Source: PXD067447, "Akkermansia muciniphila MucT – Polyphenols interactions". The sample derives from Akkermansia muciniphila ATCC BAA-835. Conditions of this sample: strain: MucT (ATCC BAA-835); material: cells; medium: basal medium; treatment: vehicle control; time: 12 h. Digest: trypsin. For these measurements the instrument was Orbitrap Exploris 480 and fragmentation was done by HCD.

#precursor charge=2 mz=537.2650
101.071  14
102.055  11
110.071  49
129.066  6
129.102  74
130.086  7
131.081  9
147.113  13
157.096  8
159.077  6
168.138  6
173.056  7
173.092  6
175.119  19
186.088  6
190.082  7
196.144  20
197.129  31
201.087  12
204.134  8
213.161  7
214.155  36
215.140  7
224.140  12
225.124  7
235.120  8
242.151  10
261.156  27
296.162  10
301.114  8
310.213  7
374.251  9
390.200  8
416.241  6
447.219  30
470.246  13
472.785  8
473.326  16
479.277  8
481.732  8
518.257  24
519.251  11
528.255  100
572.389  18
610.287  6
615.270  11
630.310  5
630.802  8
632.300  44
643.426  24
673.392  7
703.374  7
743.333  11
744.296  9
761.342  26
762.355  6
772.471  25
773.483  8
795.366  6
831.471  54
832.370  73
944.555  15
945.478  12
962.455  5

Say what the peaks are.
mz,ion
147.113,y1 +K
204.134,y2 +G
261.156,y3 +G
390.200,y4 +E
447.219,y5 +G
518.257,y6 +A
632.300,y7 +N
761.342,y8 +E
242.151,b2 +QL
129.102,y1-H2O
130.086,y1-NH3
615.270,y7-NH3
743.333,y8-H2O
224.140,b2-H2O
225.124,b2-NH3
296.162,b3-NH3
610.287,b6-NH3
795.366,b8-H2O
101.071,a1
214.155,a2
528.255,precursor-H2O^2+
129.066,internal AG
173.092,internal AE-CO
186.088,internal NA
201.087,internal AE
301.114,internal GEGG
102.055,immonium E

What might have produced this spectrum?
- QLAENAGEGGK [0.99]

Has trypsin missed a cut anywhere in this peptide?
Zero.

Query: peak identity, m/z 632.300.
The peak at m/z 632.300 is y7: the last 7 residues (NAGEGGK), charge 1+.

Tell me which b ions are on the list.
b2.

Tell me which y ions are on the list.
y1, y2, y3, y4, y5, y6, y7 and y8.